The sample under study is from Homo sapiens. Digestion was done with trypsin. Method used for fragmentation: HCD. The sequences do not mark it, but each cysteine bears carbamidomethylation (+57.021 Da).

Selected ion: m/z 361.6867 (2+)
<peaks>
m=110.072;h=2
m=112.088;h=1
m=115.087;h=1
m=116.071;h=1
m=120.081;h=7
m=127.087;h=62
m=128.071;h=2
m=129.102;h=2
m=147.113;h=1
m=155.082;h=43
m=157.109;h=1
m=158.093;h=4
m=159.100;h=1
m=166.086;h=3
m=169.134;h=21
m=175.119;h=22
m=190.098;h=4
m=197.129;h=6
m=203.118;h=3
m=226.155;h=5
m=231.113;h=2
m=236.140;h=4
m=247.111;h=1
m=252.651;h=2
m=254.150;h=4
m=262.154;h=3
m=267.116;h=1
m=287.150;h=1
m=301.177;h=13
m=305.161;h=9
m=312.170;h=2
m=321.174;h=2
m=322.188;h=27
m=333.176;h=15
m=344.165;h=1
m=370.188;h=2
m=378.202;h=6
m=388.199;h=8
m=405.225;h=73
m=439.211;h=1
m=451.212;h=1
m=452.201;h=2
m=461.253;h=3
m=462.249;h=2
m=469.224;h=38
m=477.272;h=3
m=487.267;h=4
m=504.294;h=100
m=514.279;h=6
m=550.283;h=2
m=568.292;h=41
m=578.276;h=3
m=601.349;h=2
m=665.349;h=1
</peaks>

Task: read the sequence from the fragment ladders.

The precursor is at m/z 361.6867, its charge is 2+, and its neutral mass is 721.359 Da.

From a start of water plus a proton (19.018), the y ions read from the C-terminal end:
y1 175.119: +156.101 = R
y2 322.188: +147.069 = F
y3 469.224: +147.036 = M(+15.99)
y4 568.292: +99.068 = V
y5 665.349: +97.057 = P
Beyond the last y ion, up to the whole peptide (MH+): 57.02 = G

b series read N-terminus first; origin at a proton (1.007):
b2 155.082: +154.075 = tentatively G + P, order unknown
b3 254.150: +99.068 = V
Delta (MH+ - H2O - last b): 450.21 = a gap, left open

Matched peptide: GPVM(ox)FR. Calculated mass: 721.358 Da.

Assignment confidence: almost certain, 99%
Ions assigned: {"175.119": "y1 +R", "322.188": "y2 +F", "469.224": "y3 +M(ox)", "568.292": "y4 +V", "665.349": "y5 +P", "333.176": "y5++", "155.082": "b2 +GP", "254.150": "b3 +V", "157.109": "y1-H2O", "158.093": "y1-NH3", "305.161": "y2-NH3", "405.225": "y3-CH4SO", "451.212": "y3-H2O", "452.201": "y3-NH3", "504.294": "y4-CH4SO", "550.283": "y4-H2O", "601.349": "y5-CH4SO", "301.177": "y5-CH4SO++", "236.140": "b3-H2O", "127.087": "a2", "226.155": "a3", "169.134": "int(PV-CO)", "197.129": "int(PV)", "247.111": "int(VM(ox))", "344.165": "int(PVM(ox))", "112.088": "immonium R-NH3", "120.081": "immonium F"}